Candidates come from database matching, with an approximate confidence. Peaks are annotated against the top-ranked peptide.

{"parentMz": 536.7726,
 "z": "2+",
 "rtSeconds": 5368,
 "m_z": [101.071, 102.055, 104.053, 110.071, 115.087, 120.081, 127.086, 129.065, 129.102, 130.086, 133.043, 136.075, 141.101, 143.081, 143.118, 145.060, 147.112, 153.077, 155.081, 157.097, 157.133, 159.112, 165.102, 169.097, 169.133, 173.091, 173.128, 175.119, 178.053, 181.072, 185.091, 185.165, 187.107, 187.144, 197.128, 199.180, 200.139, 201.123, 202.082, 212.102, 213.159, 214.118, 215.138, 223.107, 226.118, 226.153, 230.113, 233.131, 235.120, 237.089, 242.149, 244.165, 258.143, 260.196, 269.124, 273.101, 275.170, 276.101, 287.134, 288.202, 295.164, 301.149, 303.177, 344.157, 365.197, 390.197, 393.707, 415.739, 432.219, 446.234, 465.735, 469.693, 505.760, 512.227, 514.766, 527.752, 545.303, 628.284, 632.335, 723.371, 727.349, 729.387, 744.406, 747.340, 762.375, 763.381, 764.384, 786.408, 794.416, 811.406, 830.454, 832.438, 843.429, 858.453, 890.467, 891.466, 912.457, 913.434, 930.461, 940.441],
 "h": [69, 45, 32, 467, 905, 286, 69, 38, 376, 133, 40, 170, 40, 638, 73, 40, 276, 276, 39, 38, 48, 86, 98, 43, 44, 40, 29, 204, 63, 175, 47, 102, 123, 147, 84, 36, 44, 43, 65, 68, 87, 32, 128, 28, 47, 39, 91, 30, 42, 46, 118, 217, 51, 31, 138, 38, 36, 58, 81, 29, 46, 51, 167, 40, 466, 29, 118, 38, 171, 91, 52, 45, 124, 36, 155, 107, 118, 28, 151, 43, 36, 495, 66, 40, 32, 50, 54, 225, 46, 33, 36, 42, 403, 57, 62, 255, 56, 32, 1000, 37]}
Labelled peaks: y1 +R at 175.119, y2 +Q at 303.177, y3 +E at 432.219, y4 +L at 545.303, y5 +S at 632.335, y6 +P at 729.387, y6^2 at 365.197, y7 +G at 786.408, y7^2 at 393.707, y8 +G at 843.429, y9 +S at 930.461, y9^2 at 465.735, b1 +(carb)-V at 143.081, b2 +S at 230.113, b3 +G at 287.134, b4 +G at 344.157, y9-H2O at 912.457, y9-NH3 at 913.434, b2-H2O at 212.102, b3-H2O at 269.124, a1 at 115.087, internal GP-CO at 127.086, internal SG at 145.060, internal GP at 155.081, internal PS-CO at 157.097, internal SL-CO at 173.128, internal PS at 185.091, internal SL at 201.123, internal SGG at 202.082, Imm-Q at 101.071, Imm-E at 102.055
Top hit: (carb)-VSGGPSLEQR
Probability: 99%
Mods: carbamylation on the N-terminus | Calculated monoisotopic mass: 1071.5309 Da | Error: -0.2 ppm | Matched intensity: 50% | Backbone bonds with an ion: 9 of 9 | Protein match: Eukaryotic translation initiation factor 3 subunit L (EIF3L, Q9Y262) | Location: 144-153 | Precursor neutral mass: 1071.531 Da | Order not fixed by the main ion series: none

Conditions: Organism of origin: Homo sapiens. Experimental condition: material: cell line; strain: 59M. The protein sample was treated with trypsin for digestion. Fragmentation type: HCD.